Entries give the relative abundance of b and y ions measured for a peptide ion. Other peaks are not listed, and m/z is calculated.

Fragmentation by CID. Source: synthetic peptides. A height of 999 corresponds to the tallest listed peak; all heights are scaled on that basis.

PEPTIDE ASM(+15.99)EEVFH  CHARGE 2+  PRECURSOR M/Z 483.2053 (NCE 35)
156.0768	64	y1
159.0764	32	b2
303.1452	161	y2
306.1118	64	b3
402.2136	322	y3
404.1707	999	y6++
435.1544	161	b4
447.6867	580	y7++
531.2562	226	y4
564.1970	97	b5
660.2988	451	y5
663.2654	64	b6
807.3342	226	y6
810.3339	64	b7

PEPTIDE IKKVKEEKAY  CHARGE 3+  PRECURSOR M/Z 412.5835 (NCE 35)
242.1863	50	b2
255.6316	10	y4++
299.2260	10	b5++
320.1529	80	y5++
363.7473	20	b6++
370.2813	10	b3
381.2133	40	y3
384.2003	10	y6++
428.2686	30	b7++
469.3497	50	b4
492.3160	10	b8++
497.7820	999	y8++
510.2558	20	y4
527.8346	20	b9++
561.8295	270	y9++
767.3934	50	y6
866.4618	10	y7

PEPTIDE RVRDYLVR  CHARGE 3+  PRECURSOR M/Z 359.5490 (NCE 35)
175.1190	210	y1
206.6426	120	b3++
256.1768	50	b2
264.1561	999	b4++
274.1874	290	y2
275.6710	40	y4++
345.6877	120	b5++
387.2714	200	y3
402.2298	180	b6++
411.2350	30	y6++
412.2779	40	b3
451.7640	380	b7++
460.7693	260	y7++
550.3348	430	y4
665.3617	40	y5

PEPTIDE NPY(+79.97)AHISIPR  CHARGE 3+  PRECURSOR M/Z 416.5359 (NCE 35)
136.5895	33	y2++
175.1190	67	y1
193.1315	33	y3++
212.1030	67	b2
272.1717	400	y2
293.1896	100	y5++
332.1180	133	b5++
361.7190	67	y6++
385.2558	166	y3
388.6600	166	b6++
397.2376	999	y7++
472.2878	266	y4
518.7524	500	y8++
567.2788	899	y9++
585.3719	100	y5
663.2286	166	b5

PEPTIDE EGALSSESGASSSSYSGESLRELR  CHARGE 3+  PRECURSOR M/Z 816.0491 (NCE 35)
258.1085	10	b3
371.1925	10	b4
458.2245	20	b5
523.7831	10	y9++
605.3148	20	y10++
648.8307	20	y11++
674.2991	20	b7
692.3468	60	y12++
735.8628	80	y13++
761.3312	30	b8
773.4628	20	y6
779.3788	200	y14++
843.4081	330	y16++
886.9241	559	y17++
889.3898	20	b10
951.4454	270	y18++
994.9614	769	y19++
1038.4774	999	y20++
1079.9722	20	b22++
1095.0194	180	y21++
1130.5381	10	y22++

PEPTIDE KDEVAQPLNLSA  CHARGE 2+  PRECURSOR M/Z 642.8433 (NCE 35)
244.1292	20	b2
290.1711	30	y3
404.2140	20	y4
472.2402	60	b4
498.2614	40	b9++
543.2773	180	b5
554.8035	390	b10++
598.3195	340	b11++
614.3508	999	y6
671.3359	849	b6
742.4094	130	y7
768.3887	10	b7
813.4465	70	y8
881.4727	90	b8
912.5149	20	y9
995.5156	100	b9
1041.5575	20	y10
1108.5997	140	b10

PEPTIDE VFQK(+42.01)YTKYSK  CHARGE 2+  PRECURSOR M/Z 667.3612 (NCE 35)
234.1448	160	y2
247.1441	110	b2
375.2027	110	b3
397.2082	390	y3
405.2133	30	b6++
469.2607	10	b7++
480.2635	60	y7++
525.3031	190	y4
544.2928	519	y8++
545.3082	310	b4
550.7924	40	b8++
594.3084	20	b9++
617.8270	999	y9++
626.3508	380	y5
708.3715	170	b5
789.4141	739	y6
809.4192	150	b6
937.5142	110	b7
959.5197	739	y7
1087.5782	460	y8
1100.5775	350	b8
1187.6095	310	b9
1234.6466	20	y9

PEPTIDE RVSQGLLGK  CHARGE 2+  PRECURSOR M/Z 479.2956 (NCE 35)
147.1128	80	y1
204.1343	450	y2
256.1768	20	b2
264.6481	10	b5++
317.2183	320	y3
321.1901	20	b6++
343.2088	20	b3
377.7321	10	b7++
406.2429	20	b8++
430.3024	40	y4
471.2674	849	b4
487.3239	40	y5
528.2889	200	b5
615.3824	20	y6
641.3729	719	b6
702.4145	50	y7
754.4570	999	b7
801.4828	40	y8
811.4785	450	b8

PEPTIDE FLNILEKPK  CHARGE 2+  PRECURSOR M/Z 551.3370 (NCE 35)
244.1656	140	y2
261.1598	190	b2
372.2605	370	y3
375.2027	450	b3
421.2607	350	y7++
478.2842	210	b8++
488.2867	190	b4
501.3031	350	y4
601.3708	90	b5
614.3872	969	y5
727.4713	340	y6
730.4134	180	b6
841.5142	999	y7
858.5084	40	b7
954.5983	30	y8
955.5612	30	b8

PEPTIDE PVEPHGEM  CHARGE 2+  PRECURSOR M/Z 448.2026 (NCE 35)
150.0583	80	y1
197.1284	300	b2
237.0943	30	y4++
279.1009	20	y2
280.6450	70	b5++
309.1557	70	b6++
326.1711	290	b3
336.1224	70	y3
350.1420	20	y6++
373.6770	999	b7++
399.6762	30	y7++
423.2238	40	b4
473.1813	310	y4
560.2827	340	b5
570.2341	410	y5
617.3042	90	b6
699.2767	509	y6
746.3468	80	b7
798.3451	160	y7

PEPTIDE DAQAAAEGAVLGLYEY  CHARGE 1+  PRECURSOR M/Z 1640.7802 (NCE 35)
657.2839	20	b7
714.3053	20	b8
757.3767	30	y6
785.3424	180	b9
856.4451	60	y7
884.4108	380	b10
927.4822	20	y8
984.5037	60	y9
997.4949	370	b11
1054.5164	370	b12
1113.5463	50	y10
1167.6005	999	b13
1184.5834	50	y11
1255.6205	20	y12
1326.6576	20	y13
1330.6637	859	b14
1454.7162	20	y14
1459.7063	559	b15

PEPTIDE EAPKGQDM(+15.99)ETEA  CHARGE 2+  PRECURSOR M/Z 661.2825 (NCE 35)
201.0870	48	b2
219.0975	32	y2
320.1452	16	y3
426.2347	16	b4
449.1878	48	y4
552.2373	206	b10++
561.2426	999	y10++
596.2232	111	y5
596.7612	190	y11++
611.3148	238	b6
616.7586	571	b11++
711.2502	48	y6
726.3417	48	b7
873.3771	48	b8
896.3302	95	y8
1002.4197	63	b9
1103.4674	127	b10
1121.4779	79	y10

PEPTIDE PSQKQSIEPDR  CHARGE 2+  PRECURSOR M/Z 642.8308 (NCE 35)
290.1459	10	y2
313.1506	150	b3
387.1987	979	y3
422.7116	10	y7++
441.2456	250	b4
486.7591	80	y8++
498.2614	70	b9++
516.2413	519	y4
550.7884	90	y9++
555.7749	30	b10++
569.3042	210	b5
594.3044	440	y10++
629.3253	240	y5
656.3362	70	b6
716.3574	899	y6
769.4203	270	b7
844.4159	999	y7
898.4629	659	b8
972.5109	430	y8
995.5156	10	b9
1100.5695	50	y9
1110.5426	340	b10
1187.6014	30	y10